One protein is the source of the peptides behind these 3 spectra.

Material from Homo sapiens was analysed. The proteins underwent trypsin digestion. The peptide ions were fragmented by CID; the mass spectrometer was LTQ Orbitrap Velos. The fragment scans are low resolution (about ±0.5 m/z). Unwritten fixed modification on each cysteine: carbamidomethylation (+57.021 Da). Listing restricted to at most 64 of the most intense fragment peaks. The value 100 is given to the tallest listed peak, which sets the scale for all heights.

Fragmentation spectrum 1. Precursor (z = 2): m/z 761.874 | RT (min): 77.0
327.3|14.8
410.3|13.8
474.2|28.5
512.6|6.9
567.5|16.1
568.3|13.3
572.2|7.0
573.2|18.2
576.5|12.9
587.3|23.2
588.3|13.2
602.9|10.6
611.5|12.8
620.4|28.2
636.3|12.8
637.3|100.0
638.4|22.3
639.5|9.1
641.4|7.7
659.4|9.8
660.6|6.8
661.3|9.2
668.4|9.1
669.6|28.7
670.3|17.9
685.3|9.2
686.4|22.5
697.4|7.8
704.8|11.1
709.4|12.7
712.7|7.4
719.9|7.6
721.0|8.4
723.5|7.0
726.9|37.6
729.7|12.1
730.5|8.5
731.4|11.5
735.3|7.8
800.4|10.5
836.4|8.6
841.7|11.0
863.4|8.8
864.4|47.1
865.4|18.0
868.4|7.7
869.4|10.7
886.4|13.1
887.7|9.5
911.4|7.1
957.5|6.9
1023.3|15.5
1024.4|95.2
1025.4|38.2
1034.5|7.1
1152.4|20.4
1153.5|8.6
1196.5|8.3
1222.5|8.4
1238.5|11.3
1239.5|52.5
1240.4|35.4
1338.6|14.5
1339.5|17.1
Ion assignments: 327.3 = y3, 474.2 = y4, 512.6 = y8++, 620.4 = y10++, 637.3 = y5, 638.4 = y5 isotope, 641.4 = b6-H2O, 659.4 = b6, 864.4 = y7, 865.4 = y7 isotope, 868.4 = b8-H2O, 869.4 = b8-NH3, 886.4 = b8, 1024.4 = y8, 1025.4 = y8 isotope, 1152.4 = y9, 1153.5 = y9 isotope, 1196.5 = b10, 1222.5 = y10-NH3, 1239.5 = y10, 1240.4 = y10 isotope, 1338.6 = y11 or b12
Match: ALVSQCNLYM[+15.9949]AAR[+10.0083] (99%)

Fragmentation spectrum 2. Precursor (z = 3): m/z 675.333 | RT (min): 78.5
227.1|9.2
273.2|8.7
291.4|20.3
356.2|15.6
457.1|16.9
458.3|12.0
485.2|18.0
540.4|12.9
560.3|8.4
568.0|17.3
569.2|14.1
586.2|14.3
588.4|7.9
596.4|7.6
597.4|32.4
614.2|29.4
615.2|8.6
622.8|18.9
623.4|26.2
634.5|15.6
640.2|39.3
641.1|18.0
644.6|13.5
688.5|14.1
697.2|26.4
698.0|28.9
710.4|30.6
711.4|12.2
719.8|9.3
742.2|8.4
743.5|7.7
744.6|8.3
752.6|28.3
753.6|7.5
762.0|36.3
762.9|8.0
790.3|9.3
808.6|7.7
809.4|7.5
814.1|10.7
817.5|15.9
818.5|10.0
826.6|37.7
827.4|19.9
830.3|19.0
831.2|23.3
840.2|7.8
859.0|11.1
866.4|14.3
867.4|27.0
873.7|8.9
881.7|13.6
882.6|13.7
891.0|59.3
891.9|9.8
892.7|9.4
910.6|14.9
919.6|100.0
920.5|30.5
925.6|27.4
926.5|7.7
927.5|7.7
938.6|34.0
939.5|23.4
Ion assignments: 597.4 = y9++, 697.2 = y11++, 762.0 = y12++, 826.6 = y13++, 830.3 = y6, 831.2 = b7, 867.4 = b14++, 891.0 = y14++, 919.6 = y15++
Match: WGEEEAELNK[+8.0142]NFYDK[+8.0142]K[+8.0142] (99%)

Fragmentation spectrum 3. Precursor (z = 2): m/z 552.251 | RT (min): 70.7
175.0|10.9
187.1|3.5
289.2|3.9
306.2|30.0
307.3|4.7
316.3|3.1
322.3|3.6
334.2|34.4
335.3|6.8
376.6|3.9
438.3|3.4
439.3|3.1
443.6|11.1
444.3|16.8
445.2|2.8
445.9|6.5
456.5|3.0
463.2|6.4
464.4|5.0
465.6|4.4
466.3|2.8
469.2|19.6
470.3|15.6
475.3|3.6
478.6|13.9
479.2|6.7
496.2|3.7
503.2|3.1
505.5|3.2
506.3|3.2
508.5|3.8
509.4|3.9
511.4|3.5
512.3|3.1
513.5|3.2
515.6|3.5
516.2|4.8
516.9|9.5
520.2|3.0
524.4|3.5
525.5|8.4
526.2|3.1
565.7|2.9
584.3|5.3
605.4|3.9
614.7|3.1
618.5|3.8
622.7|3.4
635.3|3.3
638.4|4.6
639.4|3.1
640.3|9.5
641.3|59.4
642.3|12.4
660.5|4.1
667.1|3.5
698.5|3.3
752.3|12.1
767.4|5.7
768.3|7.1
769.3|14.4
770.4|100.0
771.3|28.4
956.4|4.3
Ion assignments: 306.2 = a2, 322.3 = y2, 334.2 = b2, 463.2 = b3, 469.2 = y3, 520.2 = b4, 584.3 = y4, 635.3 = b5, 641.3 = y5, 642.3 = y5 isotope, 752.3 = y6-H2O, 770.4 = y6, 771.3 = y6 isotope, 956.4 = y7
Match: FWEGDFHR[+10.0083] (99%)

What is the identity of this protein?
Cysteine--tRNA ligase, cytoplasmic (CARS1, P49589).

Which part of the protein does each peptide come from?
FWEGDFHR (218-225), WGEEEAELNKNFYDKK (483-498), ALVSQCNLYMAAR (520-532).

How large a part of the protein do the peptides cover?
The covered part amounts to 37 of 748 residues (5%).